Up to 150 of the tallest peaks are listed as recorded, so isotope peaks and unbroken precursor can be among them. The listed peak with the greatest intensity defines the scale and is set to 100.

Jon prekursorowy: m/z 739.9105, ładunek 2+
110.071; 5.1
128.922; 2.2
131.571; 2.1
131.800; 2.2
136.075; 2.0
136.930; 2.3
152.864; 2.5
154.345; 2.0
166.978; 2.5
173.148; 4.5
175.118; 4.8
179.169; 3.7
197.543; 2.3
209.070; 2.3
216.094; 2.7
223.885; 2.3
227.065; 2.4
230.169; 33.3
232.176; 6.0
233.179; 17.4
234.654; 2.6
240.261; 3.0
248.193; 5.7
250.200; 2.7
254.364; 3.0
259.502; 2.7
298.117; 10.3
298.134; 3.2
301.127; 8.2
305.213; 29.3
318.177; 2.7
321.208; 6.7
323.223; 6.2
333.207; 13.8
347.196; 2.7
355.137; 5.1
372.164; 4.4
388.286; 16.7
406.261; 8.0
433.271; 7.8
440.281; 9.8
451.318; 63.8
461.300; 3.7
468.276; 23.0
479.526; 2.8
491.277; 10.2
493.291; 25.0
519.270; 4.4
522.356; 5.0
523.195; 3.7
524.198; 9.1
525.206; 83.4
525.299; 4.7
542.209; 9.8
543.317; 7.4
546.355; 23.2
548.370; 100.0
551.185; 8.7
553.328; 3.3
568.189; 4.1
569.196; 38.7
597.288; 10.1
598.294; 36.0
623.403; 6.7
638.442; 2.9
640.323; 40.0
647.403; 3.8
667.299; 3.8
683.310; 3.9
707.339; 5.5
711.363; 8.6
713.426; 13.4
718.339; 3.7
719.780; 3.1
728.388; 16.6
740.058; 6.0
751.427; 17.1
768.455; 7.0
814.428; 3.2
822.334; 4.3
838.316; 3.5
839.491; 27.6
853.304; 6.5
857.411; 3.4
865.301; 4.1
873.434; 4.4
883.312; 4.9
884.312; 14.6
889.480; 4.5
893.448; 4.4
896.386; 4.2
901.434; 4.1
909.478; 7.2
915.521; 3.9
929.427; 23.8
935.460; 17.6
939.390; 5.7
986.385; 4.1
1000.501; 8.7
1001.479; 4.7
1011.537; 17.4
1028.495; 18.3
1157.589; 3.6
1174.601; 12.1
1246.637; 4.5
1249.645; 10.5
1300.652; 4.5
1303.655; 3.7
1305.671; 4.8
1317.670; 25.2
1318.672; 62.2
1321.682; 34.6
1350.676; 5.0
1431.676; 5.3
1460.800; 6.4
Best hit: [TMTpro]-YGDAW[Dioxidation]VK[TMTpro] (prob. 90%)
Monoisotopic mass: 1477.8062 Da | Matched intensity: 24% | Bond coverage: 6 of 6 | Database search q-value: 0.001 | Source protein: Acetyl-coenzyme A synthetase 2-like, mitochondrial (Acss1, Q99NB1) | Organism: Mus musculus | Precursor neutral mass: 1477.806 Da
Peak identities:
y(1): 451.318
y(3): 768.455
y(4): 839.491
y(6): 1011.537
b(1): 468.276
b(2): 525.299
b(3): 640.323
b(4): 711.363
b(5): 929.427
b(6): 1028.495
y(3)-NH3: 751.427
a(1): 440.281
a(5): 901.434
a(6): 1000.501
imm Y: 136.075
intact tag: 305.213

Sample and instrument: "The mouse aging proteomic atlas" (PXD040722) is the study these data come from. The sample was taken from Mus musculus. The digesting enzyme was trypsin. Data acquired on Orbitrap Fusion Lumos.